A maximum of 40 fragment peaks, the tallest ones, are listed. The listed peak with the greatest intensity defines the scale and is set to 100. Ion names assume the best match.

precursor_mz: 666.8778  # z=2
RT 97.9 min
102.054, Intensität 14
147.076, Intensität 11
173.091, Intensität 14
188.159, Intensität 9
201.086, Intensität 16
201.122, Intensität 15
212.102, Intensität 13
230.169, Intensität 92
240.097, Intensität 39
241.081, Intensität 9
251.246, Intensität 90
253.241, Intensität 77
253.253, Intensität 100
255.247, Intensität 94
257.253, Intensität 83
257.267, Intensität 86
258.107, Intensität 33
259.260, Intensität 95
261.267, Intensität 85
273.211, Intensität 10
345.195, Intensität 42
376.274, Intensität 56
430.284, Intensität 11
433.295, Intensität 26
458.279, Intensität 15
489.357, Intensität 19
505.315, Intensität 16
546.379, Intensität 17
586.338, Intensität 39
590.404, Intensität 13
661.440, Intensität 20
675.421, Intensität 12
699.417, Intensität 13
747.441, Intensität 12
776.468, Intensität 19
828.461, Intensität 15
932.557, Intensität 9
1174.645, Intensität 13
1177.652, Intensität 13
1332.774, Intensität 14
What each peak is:
y1 +K(tmt) 376.274
y2 +G 433.295
y3 +I 546.379
y4 +E 675.421
y7 +SGL 932.557
b2 +EA 201.086
a1 102.054
a2 173.091
cleaved tag 230.169
Rank 1: EAVTSGLEIGK(tmt)
How sure: good
Formula: C55[13C]4H102N13[15N]O20
Monoisotopic mass: 1331.7499 Da
Intensity explained: 19%
Bonds covered: 6 of 10
Protein's organism: Mytilus galloprovincialis

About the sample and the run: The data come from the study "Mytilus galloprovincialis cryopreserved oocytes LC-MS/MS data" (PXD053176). The sample was sourced from Mytilus galloprovincialis. Peptides were produced with trypsin as the protease. The instrument was LTQ Orbitrap Elite.